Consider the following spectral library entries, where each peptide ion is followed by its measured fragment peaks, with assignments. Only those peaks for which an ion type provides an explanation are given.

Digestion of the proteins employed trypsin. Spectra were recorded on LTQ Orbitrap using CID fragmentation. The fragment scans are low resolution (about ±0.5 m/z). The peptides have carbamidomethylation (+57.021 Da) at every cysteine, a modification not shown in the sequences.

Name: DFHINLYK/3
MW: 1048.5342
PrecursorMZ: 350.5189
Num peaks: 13
129.13 8 y1-H2O
147.18 12 y1
235.20 26 a2
310.27 56 y2
314.29 14 b5^2
394.46 100 y6^2
400.35 12 b3
423.33 36 y3
424.26 6 y3 iso1
467.85 24 y7^2
537.32 7 y4
610.37 5 b5-NH3
627.37 8 b5
Reliability: 99%

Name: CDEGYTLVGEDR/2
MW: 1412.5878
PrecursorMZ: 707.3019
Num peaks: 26
276.14 7 b2
290.15 16 y2
405.25 14 b3
419.35 7 y3
459.24 3 y4-NH3
462.17 4 b4
476.31 100 y4
575.49 55 y5
597.23 4 a5
607.21 8 b5-H2O
625.20 9 b5
671.41 3 y6-NH3
771.59 3 y7-H2O
789.52 72 y7
821.40 13 b7-H2O
822.30 4 b7-H2O iso1
839.31 10 b7
910.42 4 a8
920.39 27 b8-H2O
921.38 2 b8-H2O iso1
938.45 29 b8
952.68 16 y8
1009.63 30 y9
1120.65 5 y10-H2O
1124.46 5 b10
1138.64 15 y10
Reliability: 99%

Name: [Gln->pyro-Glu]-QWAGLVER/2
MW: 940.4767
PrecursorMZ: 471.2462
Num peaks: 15
175.15 4 y1
270.33 2 a2
298.24 6 b2
304.27 42 y2
322.84 2 y6^2
369.14 5 b3
385.32 3 y3-H2O
403.33 100 y3
426.10 18 b4
511.25 17 a5
516.50 10 y4
539.18 84 b5
573.44 17 y5
638.25 48 b6
644.61 13 y6
Reliability: 99%

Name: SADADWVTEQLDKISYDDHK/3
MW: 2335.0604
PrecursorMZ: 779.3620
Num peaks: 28
274.18 7 b3
284.25 15 y2
399.30 6 y3
503.43 6 y8^2
618.44 8 a6
628.21 13 b6-H2O
646.33 9 b6
672.82 10 y11-NH3^2 or y11-H2O^2
677.48 10 y5
681.45 7 y11^2
688.80 29 y17^3
727.03 40 y18^3
736.95 7 y12-H2O^2
745.34 16 b7
750.76 6 y19^3
787.83 11 y13-H2O^2 or y13-NH3^2
796.74 27 y13^2
836.99 10 y14-H2O^2
846.34 100 b8 or y14^2
877.48 8 y7
930.37 19 y15-H2O^2 or y15-NH3^2
939.32 100 y15^2
987.42 12 y8-H2O or y16-H2O^2
996.63 67 y16^2
1005.73 7 y8
1032.40 63 y17^2
1080.59 18 y18-H2O^2
1089.65 90 y18^2
Reliability: 99%